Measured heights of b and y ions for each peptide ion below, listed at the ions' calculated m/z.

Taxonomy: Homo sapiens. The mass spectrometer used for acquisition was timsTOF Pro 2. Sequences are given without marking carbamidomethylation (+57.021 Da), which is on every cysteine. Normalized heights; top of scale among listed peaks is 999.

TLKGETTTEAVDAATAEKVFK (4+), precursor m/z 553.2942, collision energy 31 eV
* 1249.679:23 "y12"
* 1246.616:9 "b12"
* 1178.642:205 "y11"
* 1131.589:10 "b11"
* 1079.573:507 "y10"
* 1032.528:81 "b20(2+)"
* 1032.521:97 "b10"
* 998.515:9 "y19(2+)"
* 964.546:464 "y9"
* 961.484:152 "b9"
* 958.994:24 "b19(2+)"
* 934.468:104 "y18(2+)"
* 905.957:41 "y17(2+)"
* 893.509:676 "y8"
* 845.413:81 "b17(2+)"
* 841.436:37 "y16(2+)"
* 832.441:168 "b8"
* 822.472:912 "y7"
* 745.373:13 "b15(2+)"
* 740.388:77 "y14(2+)"
* 731.393:482 "b7"
* 721.424:999 "y6"
* 694.849:75 "b14(2+)"
* 689.864:166 "y13(2+)"
* 659.330:73 "b13(2+)"
* 650.387:576 "y5"
* 630.346:375 "b6"
* 625.343:150 "y12(2+)"
* 623.812:52 "b12(2+)"
* 589.824:352 "y11(2+)"
* 566.298:88 "b11(2+)"
* 540.290:540 "y10(2+)"
* 529.298:915 "b5"
* 521.345:326 "y4"
* 516.764:67 "b10(2+)"
* 482.777:353 "y9(2+)"
* 481.245:316 "b9(2+)"
* 447.258:237 "y8(2+)"
* 416.724:23 "b8(2+)"
* 411.740:313 "y7(2+)"
* 400.255:177 "b4"
* 393.250:67 "y3"
* 366.200:66 "b7(2+)"
* 361.216:118 "y6(2+)"
* 343.234:105 "b3"
* 325.697:100 "y5(2+)"
* 315.676:143 "b6(2+)"
* 294.181:310 "y2"
* 265.153:27 "b5(2+)"
* 215.139:125 "b2"
* 197.128:32 "y3(2+)"

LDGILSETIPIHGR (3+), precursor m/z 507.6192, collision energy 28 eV
* 1009.543:375 "y9"
* 922.510:616 "y8"
* 793.468:366 "y7"
* 692.420:999 "y6"
* 579.336:824 "y5"
* 561.817:641 "y10(2+)"
* 399.224:766 "b4"
* 286.140:325 "b3"

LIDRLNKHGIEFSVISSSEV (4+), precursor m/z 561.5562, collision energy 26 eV
* 990.584:352 "b8"
* 955.528:503 "b17(2+)"
* 868.496:328 "b15(2+)"
* 853.525:663 "b7"
* 811.954:999 "b14(2+)"
* 762.420:527 "b13(2+)"
* 725.430:503 "b6"
* 718.904:416 "b12(2+)"
* 645.370:631 "b11(2+)"
* 621.309:871 "y6"
* 611.388:496 "b5"
* 580.849:480 "b10(2+)"
* 524.307:703 "b9(2+)"
* 508.225:448 "y5"
* 334.161:376 "y3"

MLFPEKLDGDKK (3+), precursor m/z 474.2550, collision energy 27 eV
* 1031.523:144 "b9"
* 1029.557:206 "y9"
* 932.505:79 "y8"
* 803.462:422 "y7"
* 675.367:658 "y6"
* 588.817:377 "y10(2+)"
* 562.283:422 "y5"
* 515.282:999 "y9(2+)"
* 466.756:223 "y8(2+)"
* 447.256:171 "y4"
* 392.200:123 "b3"
* 390.235:67 "y3"
* 275.208:568 "y2"
* 245.132:150 "b2"